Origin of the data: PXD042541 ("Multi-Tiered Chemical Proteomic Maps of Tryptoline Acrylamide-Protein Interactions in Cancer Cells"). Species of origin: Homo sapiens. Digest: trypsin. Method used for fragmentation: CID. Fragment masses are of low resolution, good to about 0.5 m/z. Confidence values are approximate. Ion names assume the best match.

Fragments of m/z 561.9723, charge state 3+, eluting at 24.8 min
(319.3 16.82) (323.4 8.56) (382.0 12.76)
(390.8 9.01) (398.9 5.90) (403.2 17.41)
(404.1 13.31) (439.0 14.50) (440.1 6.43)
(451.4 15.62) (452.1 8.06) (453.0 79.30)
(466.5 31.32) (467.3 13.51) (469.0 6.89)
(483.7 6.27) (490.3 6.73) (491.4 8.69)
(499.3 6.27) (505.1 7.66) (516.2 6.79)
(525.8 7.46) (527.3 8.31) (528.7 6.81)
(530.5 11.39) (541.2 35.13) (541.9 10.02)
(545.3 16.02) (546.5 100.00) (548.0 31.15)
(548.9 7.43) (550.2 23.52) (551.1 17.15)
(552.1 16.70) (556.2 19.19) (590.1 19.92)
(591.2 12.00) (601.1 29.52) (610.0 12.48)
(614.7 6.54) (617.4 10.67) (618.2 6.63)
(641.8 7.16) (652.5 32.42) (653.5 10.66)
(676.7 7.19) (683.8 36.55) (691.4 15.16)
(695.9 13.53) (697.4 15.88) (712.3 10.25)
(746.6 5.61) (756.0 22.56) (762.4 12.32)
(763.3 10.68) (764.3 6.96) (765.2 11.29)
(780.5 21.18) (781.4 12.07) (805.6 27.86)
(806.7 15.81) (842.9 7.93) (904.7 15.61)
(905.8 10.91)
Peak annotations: 319.3 = y3 +GSR, 466.5 = y4 +M(ox), 652.5 = y6 +SV, 780.5 = y7 +Q, 390.8 = y7(2+), 469.0 = y9(2+) +GV, 548.0 = y11(2+) +TG, 491.4 = b2 +(tmtpro)-SV, 691.4 = b4 +VT, 805.6 = b6 +GG, 904.7 = b7 +V, 453.0 = b7(2+), 610.0 = b10(2+) +QSV, 683.8 = b11(2+) +M(ox), 712.3 = b12(2+) +G, 746.6 = b13-H2O(2+), 556.2 = precursor-H2O(3+), 653.5 = y6 13C, 781.4 = y7 13C, 806.7 = b6 13C, 905.8 = b7 13C
First choice: (tmtpro)-SVVTGGVQSVM(ox)GSR (99%)
Calculated mass: 1682.8946 Da; Intensity explained: 41%; Bonds covered: 10 of 13; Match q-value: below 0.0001; From protein: Perilipin-3 (PLIN3, O60664); Neutral mass: 1682.895 Da; Residues whose order the peaks leave open: S1-V2, S9-V10, S13-R14